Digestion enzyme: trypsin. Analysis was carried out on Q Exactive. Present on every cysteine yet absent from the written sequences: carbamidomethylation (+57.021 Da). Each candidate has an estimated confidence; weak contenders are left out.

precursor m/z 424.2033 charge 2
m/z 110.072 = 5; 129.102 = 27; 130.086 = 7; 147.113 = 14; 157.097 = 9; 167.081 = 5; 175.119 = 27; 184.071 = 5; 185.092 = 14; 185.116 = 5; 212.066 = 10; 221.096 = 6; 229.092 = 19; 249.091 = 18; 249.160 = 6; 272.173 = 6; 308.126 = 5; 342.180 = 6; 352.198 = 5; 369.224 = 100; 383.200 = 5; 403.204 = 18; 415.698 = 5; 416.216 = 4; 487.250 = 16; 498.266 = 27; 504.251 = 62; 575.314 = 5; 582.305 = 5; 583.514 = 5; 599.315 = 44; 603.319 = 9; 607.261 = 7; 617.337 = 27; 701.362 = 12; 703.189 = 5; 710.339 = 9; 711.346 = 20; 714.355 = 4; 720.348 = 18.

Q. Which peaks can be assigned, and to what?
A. 175.119 (y1), 185.092 (b2-CH4SO), 221.096 (a2), 249.091 (b2), 272.173 (y2), 352.198 (y3-NH3), 369.224 (y3), 498.266 (y4), 599.315 (y5)

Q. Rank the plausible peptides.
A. M(ox)TTEPPR
Reliability: confident, 99%